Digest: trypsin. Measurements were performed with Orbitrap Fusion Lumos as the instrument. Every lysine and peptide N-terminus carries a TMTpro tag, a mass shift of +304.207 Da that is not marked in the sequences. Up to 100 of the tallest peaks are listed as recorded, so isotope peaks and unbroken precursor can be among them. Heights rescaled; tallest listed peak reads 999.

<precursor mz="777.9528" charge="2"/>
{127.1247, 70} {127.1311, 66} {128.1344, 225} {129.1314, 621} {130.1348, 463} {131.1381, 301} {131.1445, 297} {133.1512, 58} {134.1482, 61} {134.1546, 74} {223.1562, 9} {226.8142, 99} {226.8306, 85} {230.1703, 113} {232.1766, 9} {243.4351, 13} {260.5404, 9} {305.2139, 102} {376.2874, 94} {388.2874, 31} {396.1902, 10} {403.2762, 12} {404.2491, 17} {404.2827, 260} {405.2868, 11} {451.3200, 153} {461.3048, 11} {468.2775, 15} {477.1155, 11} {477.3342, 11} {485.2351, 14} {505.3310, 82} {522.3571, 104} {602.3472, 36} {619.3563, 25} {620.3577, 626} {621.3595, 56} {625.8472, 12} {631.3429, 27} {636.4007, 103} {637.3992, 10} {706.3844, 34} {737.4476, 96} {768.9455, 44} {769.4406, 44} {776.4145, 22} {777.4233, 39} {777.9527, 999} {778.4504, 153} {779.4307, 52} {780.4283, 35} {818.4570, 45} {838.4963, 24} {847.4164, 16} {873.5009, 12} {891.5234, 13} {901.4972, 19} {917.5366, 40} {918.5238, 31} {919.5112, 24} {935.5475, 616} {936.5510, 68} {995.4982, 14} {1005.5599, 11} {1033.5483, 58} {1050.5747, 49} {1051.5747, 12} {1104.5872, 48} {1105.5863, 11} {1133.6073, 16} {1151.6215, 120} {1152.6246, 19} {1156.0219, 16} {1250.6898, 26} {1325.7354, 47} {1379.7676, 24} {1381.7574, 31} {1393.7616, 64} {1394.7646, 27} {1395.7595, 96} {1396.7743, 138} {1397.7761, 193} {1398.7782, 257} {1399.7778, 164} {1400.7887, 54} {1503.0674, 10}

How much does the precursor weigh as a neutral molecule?
1553.891 Da. Working: subtract the proton mass 1.00728 from the m/z, then multiply by 2.

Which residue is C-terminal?
It is lysine (K).

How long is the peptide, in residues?
The peptide is 9 residues long.

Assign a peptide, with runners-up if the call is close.
VTDPTTNAK (very high)

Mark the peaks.
reporter: 127.12
reporter: 127.13
reporter: 128.13
reporter: 129.13
reporter: 130.13
reporter: 131.14
reporter: 131.14
reporter: 133.15
reporter: 134.15
reporter: 134.15
tag ion: 305.21
a1: 376.29
b1: 404.28
b1 13C: 405.29
y1: 451.32
y6 2+: 468.28
a2: 477.33
internal-PTTNA: 485.24
b2: 505.33
y2: 522.36
b3-H2O: 602.35
b3: 620.36
b3 13C: 621.36
y3: 636.40
y3 13C: 637.40
y4: 737.45
precursor-H2O 2+: 768.95
precursor-H2O 2+ 13C: 769.44
precursor 2+: 777.95
precursor 2+ 13C: 778.45
b5: 818.46
y5: 838.50
b6-H2O: 901.50
y6-H2O: 917.54
y6-NH3: 918.52
b6: 919.51
y6: 935.55
y6 13C: 936.55
a7: 1005.56
b7: 1033.55
y7: 1050.57
y7 13C: 1051.57
b8: 1104.59
b8 13C: 1105.59
y8-H2O: 1133.61
y8: 1151.62
y8 13C: 1152.62

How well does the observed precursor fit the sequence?
Theory gives m/z 777.9528; the error is then 0.0 ppm.

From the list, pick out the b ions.
b1, b2, b3, b5, b6, b7 and b8.

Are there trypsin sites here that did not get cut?
Zero missed sites.